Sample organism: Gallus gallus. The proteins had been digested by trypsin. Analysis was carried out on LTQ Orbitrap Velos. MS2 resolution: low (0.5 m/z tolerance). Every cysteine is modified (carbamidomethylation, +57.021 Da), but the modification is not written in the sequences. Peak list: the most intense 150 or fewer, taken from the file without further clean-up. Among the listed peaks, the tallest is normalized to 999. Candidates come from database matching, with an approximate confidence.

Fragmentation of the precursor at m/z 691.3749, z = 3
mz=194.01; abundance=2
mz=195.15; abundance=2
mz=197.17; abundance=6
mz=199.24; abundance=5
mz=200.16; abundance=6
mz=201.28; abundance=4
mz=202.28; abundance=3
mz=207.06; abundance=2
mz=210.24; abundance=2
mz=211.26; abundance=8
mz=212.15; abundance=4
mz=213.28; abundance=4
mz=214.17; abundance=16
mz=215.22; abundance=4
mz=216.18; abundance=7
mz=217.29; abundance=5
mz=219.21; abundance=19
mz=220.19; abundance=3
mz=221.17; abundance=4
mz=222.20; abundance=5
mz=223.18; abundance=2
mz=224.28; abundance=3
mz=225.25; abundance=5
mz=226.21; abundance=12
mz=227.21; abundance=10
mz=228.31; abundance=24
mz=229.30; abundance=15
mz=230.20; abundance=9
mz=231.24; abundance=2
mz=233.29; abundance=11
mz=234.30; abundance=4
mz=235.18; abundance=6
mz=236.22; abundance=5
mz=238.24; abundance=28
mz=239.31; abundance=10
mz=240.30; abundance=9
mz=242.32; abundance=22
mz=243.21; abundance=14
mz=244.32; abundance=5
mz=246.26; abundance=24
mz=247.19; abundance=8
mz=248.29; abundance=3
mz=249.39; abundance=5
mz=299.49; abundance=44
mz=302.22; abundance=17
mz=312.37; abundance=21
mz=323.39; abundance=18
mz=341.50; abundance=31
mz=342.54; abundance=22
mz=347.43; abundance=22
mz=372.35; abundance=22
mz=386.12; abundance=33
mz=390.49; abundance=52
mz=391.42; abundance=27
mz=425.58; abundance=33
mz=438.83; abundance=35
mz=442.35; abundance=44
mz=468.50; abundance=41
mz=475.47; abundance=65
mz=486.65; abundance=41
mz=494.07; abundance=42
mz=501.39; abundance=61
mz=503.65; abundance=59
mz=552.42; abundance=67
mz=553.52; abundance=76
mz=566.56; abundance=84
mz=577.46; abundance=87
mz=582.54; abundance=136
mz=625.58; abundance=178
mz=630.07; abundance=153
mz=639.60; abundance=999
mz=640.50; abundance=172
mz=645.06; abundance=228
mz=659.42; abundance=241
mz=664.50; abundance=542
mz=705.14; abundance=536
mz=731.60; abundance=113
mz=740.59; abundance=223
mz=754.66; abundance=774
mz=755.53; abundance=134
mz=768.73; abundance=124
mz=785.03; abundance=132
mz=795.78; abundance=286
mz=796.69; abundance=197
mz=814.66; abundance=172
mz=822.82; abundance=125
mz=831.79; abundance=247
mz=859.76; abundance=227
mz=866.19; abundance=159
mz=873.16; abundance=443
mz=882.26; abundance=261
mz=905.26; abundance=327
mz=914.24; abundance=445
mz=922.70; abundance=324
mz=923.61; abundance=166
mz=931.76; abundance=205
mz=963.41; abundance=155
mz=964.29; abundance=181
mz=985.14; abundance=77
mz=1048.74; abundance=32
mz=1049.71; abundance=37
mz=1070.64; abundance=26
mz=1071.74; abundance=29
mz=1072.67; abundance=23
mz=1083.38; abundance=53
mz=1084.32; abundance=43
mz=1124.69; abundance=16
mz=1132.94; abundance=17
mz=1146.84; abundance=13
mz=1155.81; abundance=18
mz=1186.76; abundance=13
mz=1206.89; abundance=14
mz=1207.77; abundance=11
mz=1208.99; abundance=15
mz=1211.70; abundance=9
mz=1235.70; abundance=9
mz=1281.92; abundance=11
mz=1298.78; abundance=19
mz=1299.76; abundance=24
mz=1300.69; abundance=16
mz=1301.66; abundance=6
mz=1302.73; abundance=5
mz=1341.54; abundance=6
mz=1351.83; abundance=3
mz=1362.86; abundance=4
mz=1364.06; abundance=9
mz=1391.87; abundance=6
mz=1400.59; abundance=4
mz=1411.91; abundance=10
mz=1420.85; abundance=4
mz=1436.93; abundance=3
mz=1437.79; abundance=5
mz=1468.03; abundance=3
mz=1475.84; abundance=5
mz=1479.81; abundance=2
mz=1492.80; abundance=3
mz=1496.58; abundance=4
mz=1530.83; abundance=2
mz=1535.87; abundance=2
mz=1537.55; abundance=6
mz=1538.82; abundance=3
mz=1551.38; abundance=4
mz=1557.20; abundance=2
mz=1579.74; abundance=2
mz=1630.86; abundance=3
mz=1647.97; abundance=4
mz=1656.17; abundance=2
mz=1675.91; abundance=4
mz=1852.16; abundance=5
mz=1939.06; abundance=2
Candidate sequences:
- GRLNRLPAAGVGDMVM[Oxidation]ATVK [0.98]
Mods: oxidation on M16
Chemical formula: C87H154N28O26S2
Calculated mass: 2071.1030 Da
Precursor error: -0.1 ppm
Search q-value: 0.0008
Protein: Large ribosomal subunit protein uL14 (RPL23, A0A8V0ZNU5)
Organism: Gallus gallus
Annotation:
- y_2-H2O, 228.31
- y_2, 246.26
- b_16 3+, 552.42
- b_13 2+, 639.60
- y_6, 664.50
- b_14 2+, 705.14
- b_15 2+, 754.66
- y_17 2+, 873.16
- b_18-H2O 2+, 905.26
- b_18 2+, 914.24
- b_19 2+, 963.41